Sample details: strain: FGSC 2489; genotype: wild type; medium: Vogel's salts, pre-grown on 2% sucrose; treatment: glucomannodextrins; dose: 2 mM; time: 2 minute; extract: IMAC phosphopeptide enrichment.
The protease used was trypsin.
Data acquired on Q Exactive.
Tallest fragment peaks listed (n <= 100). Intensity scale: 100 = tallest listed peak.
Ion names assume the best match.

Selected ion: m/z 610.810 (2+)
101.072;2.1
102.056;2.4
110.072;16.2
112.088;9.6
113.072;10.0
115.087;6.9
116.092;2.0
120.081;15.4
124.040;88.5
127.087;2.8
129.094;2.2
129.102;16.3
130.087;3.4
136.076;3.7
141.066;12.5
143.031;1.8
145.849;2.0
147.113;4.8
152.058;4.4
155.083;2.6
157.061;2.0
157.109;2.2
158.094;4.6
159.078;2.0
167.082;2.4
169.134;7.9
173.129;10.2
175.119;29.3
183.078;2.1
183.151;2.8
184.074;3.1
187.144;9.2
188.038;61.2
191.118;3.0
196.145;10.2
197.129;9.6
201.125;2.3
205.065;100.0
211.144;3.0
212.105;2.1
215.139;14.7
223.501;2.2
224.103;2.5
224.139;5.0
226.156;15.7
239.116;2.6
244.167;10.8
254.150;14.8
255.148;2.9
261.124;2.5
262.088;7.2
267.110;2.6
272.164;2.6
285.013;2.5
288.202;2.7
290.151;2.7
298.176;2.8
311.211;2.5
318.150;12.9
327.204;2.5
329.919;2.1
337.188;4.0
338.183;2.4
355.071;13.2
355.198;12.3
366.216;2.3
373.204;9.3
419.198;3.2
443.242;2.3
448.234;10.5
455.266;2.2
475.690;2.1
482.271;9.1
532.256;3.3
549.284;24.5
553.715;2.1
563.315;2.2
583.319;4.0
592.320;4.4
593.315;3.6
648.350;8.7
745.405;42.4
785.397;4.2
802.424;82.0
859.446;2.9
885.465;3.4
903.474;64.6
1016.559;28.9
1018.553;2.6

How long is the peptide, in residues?
11 amino acid residues.

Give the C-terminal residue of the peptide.
The residue is arginine (R).

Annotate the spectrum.
112.088: imm(R-NH3)
127.087: int. GP-CO
141.066: b2-CH4SO
155.083: int. GP
157.109: y1-H2O
158.094: y1-NH3
159.078: int. TG
169.134: int. PV-CO
173.129: int. VT-CO
175.119: y1
187.144: int. LT-CO
197.129: int. PV
201.125: int. VT
205.065: b2
215.139: int. LT
254.150: b3-CH4SO
262.088: int. TC[Carbamidomethyl]
288.202: y2
290.151: a3
298.176: int. PVT
318.150: b3
355.198: b4-CH4SO
373.204: y6^2
419.198: b4
443.242: y8-H2O^2
448.234: y3
532.256: y4-NH3
549.284: y4
648.350: y5
745.405: y6
785.397: y7-NH3
802.424: y7
885.465: y8-H2O
903.474: y8
1016.559: y9

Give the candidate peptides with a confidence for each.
{"GM[Oxidation]LTGPVTC[Carbamidomethyl]LR": 0.99}

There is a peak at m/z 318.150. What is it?
Ion: b3. m/z: 318.150. Corresponds to the first 3 residues (GML), charge 1+.